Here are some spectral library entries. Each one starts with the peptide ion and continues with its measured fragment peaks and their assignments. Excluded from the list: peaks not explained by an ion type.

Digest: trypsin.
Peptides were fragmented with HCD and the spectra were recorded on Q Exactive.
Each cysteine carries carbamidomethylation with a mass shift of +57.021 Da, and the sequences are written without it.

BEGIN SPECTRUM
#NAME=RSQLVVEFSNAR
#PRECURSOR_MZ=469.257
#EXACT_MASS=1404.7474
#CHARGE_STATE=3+
m/z	相対強度	帰属
101.071	2	imm(Q)
102.055	14	imm(E)
120.080	34	imm(F)
157.107	2	y1-H2O
158.092	3	y1-NH3
175.118	11	y1
186.602	3	b3²⁺
201.122	14	internal VE-CO
229.117	16	internal VE
243.144	6	b4²⁺
246.155	5	y2
292.678	9	b5²⁺
297.653	6	y5²⁺
343.171	3	y3-NH3
360.198	11	y3
372.197	37	b3
430.201	5	y4-NH3
447.229	48	y4
457.285	19	a4
485.281	100	b4
556.354	24	a5
576.287	1	y5-H2O
577.269	5	y5-NH3
584.348	92	b5
594.296	73	y5
655.421	12	a6
683.416	30	b6
705.328	15	y6-H2O
723.338	71	y6
812.458	22	b7
822.405	54	y7
END SPECTRUM
How sure: very high

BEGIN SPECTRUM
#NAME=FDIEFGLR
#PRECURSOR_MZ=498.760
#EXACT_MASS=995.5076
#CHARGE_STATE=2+
m/z	相対強度	帰属
84.045	7	imm(E-H2O)
86.097	100	imm(L/I)
102.055	11	imm(E)
112.087	2	imm(R-NH3)
120.081	72	imm(F)
143.117	6	internal GL-CO
158.091	2	y1-NH3
171.112	4	internal GL
175.118	17	y1
201.122	8	internal DI-CO
215.138	4	internal IE-CO
229.117	5	internal DI
235.107	27	a2
243.133	6	internal IE
263.101	21	b2
345.224	9	y3
492.291	26	y4
621.332	22	y5
734.415	22	y6
849.442	13	y7
END SPECTRUM
How sure: very high

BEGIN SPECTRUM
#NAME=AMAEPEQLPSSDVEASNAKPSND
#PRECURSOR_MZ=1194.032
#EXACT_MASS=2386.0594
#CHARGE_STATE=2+
m/z	相対強度	帰属
227.101	4	internal EP
274.121	7	b3
355.159	19	internal PEQ
375.166	3	a4
403.163	7	b4
432.170	28	y4
468.244	12	internal PEQL
560.264	6	y5
629.259	4	b6
631.300	3	y6
745.341	5	y7
757.315	11	b7
759.341	3	y15²⁺
832.375	8	y8
842.406	5	a8
852.390	4	b8-H2O
853.373	5	b8-NH3
870.398	39	b8
903.411	8	y9
983.947	4	y19-H2O²⁺
984.444	7	y19-NH3²⁺
992.953	54	y19²⁺
1032.455	7	y10
1131.521	6	y11
1185.017	2	parent-H2O²⁺
1246.538	3	y12
1333.576	2	y13
1355.609	2	b13
1420.601	4	y14
1499.645	3	y15-H2O
1500.635	7	y15-NH3
1517.663	100	y15
1555.687	3	b15
1630.744	16	y16
1741.786	3	y17-NH3
1758.802	3	y17
1827.797	2	b18
1984.909	15	y19
END SPECTRUM
How sure: very high